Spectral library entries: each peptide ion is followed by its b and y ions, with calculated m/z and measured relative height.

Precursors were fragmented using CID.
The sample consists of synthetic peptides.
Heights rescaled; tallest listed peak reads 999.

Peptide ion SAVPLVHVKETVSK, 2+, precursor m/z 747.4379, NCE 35
234.145	20	y2
258.145	20	b3
434.261	40	y4
464.267	10	y8 2+
468.282	30	b5
513.801	40	y9 2+
563.304	30	y5
567.350	30	b6
618.869	999	y11 2+
630.869	10	b12 2+
668.403	100	y12 2+
674.385	40	b13 2+
691.398	90	y6
704.409	60	b7
790.467	40	y7
803.477	40	b8
927.526	150	y8
931.572	10	b9
1026.594	50	y9
1060.615	20	b10
1139.678	10	y10
1236.731	150	y11
1260.731	30	b12
1347.763	10	b13

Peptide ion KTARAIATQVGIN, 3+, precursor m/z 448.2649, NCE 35
133.061	50	y1
303.166	10	y3
471.280	40	b9 2+
520.814	60	b10 2+
521.804	60	y10 2+
549.325	90	b11 2+
605.867	999	b12 2+

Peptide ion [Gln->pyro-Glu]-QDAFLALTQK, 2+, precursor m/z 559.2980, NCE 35
275.171	60	y2
298.103	10	b3
376.219	559	y3
410.750	60	y7 2+
445.172	999	b4
446.269	280	y8 2+
489.303	799	y4
629.293	789	b6
673.424	480	y6
742.377	390	b7
820.493	30	y7
843.425	80	b8
971.483	30	b9

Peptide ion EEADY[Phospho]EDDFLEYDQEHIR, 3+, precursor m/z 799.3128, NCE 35
341.685	19	y5 2+
399.199	58	y6 2+
425.262	19	y3
480.730	115	y7 2+
545.252	134	y8 2+
554.305	19	y4
601.794	134	y9 2+
675.328	154	y10 2+
682.363	77	y5
688.186	19	b5
732.841	154	y11 2+
790.355	519	y12 2+
817.229	19	b6
854.876	826	y13 2+
932.256	38	b7
960.453	77	y7
976.391	749	y14 2+
1033.904	999	y15 2+
1047.283	19	b8
1069.423	576	y16 2+
1089.496	58	y8
1111.410	38	b17 2+
1194.351	19	b9
1202.580	19	y9

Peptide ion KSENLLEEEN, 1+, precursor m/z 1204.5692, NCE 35
459.220	20	b4
520.189	10	y4
572.304	160	b5
633.273	30	y5
685.388	410	b6
746.357	20	y6
814.430	599	b7
860.400	40	y7
943.473	669	b8
989.442	20	y8
1072.516	999	b9
1076.474	40	y9

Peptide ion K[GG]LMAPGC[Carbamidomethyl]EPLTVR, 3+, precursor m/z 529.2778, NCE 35
175.119	20	y1
274.187	40	y2
293.190	529	y5 2+
328.183	20	b5 2+
356.229	60	b2
357.711	30	y6 2+
375.235	130	y3
436.710	220	b7 2+
437.726	140	y7 2+
466.237	20	y8 2+
487.270	160	b3
488.319	100	y4
501.231	919	b8 2+
514.763	180	y9 2+
550.282	150	y10 2+
558.307	240	b4
585.372	999	y5
606.299	100	b10 2+
615.802	60	y11 2+
655.360	10	b5
656.823	40	b11 2+
672.344	10	y12 2+
706.357	30	b12 2+
712.381	90	b6
714.414	180	y6
872.412	60	b7
874.445	20	y7
1001.454	160	b8